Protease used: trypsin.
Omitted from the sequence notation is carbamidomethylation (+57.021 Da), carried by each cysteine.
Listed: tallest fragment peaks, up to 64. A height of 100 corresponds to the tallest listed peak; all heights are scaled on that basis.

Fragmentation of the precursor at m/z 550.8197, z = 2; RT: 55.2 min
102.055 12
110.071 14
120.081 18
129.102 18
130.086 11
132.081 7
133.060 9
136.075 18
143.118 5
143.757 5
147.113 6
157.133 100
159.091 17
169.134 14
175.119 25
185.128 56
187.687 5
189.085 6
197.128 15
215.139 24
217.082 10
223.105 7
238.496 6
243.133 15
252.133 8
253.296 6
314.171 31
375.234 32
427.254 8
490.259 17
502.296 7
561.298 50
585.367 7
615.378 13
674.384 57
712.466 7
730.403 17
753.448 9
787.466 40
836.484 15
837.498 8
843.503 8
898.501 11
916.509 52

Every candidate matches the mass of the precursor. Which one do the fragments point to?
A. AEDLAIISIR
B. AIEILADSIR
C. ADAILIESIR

Candidate B, AIEILADSIR.

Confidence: 0.99
Peak identities: a2 (157.133); y6 (674.384); b2 (185.128); y8 (916.509); y5 (561.298); y7 (787.466); y3 (375.234); b3 (314.171); y1 (175.119); int(IE-CO) (215.139); y4 (490.259); int(IE) (243.133); E immonium (102.055); y8-H2O (898.501); b4 (427.254)